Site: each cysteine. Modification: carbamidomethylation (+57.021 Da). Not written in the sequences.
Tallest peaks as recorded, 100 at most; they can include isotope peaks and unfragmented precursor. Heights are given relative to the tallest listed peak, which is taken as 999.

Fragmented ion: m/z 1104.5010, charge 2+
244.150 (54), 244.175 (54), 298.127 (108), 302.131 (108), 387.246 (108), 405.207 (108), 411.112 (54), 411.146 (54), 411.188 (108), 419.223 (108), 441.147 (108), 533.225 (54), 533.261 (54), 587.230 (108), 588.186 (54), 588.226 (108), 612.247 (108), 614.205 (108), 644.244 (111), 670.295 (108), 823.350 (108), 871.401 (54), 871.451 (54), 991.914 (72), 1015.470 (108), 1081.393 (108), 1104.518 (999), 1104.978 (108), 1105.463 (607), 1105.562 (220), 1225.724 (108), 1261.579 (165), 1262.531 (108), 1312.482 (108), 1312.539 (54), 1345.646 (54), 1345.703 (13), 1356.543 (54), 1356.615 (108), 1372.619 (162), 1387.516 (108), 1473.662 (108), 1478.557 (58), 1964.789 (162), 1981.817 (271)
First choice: IIPGFMCQGGDFTNHNGTGGK (60%)
Identified fragments: y5 at 419.223 | y6 +N at 533.261 | y13 at 1261.579 | y19 at 1981.817 | y10-NH3 at 1015.470 | y19-NH3 at 1964.789

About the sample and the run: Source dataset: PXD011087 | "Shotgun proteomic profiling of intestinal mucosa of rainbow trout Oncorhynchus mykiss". Species: Oncorhynchus mykiss. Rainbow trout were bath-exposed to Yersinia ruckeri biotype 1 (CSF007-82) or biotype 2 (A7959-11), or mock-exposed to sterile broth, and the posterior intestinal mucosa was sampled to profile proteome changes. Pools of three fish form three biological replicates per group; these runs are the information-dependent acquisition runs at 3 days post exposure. Recorded for this sample: material: posterior intestinal mucosa; treatment: mock exposure (sterile tryptic soya broth); time: 3 days post exposure; extract: FASP tryptic digest. The proteins underwent trypsin digestion. Instrument: TripleTOF 5600.